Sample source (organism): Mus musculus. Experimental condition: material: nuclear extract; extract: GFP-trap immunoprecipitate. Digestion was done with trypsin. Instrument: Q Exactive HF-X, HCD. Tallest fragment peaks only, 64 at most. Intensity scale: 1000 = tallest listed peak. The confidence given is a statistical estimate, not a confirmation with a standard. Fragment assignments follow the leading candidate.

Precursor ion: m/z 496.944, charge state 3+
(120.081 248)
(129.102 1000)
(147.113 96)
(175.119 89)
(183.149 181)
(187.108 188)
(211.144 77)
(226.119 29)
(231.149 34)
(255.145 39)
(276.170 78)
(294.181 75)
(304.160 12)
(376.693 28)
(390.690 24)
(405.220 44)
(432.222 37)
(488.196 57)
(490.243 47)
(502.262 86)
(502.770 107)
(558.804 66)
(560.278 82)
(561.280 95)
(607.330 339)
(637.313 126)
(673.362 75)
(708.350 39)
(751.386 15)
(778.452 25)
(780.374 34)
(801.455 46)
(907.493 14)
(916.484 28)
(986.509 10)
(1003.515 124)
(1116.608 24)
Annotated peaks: 175.119 = y1 +R; 304.160 = y2 +E; 432.222 = y3 +Q; 560.278 = y4 +Q; 673.362 = y5 +I; 801.455 = y6 +K; 916.484 = y7 +D; 1003.515 = y8 +S; 502.262 = y8^2; 1116.608 = y9 +L; 558.804 = y9^2; 607.330 = y10^2 +P; 405.220 = y10^3; 276.170 = b2 +FK; 120.081 = immonium F
Top hit: FKPLSDKIQQER
Confidence: 99%
Close rivals: n/a
Mods: none
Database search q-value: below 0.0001
Taxon: Mus musculus
Precursor neutral mass: 1487.810 Da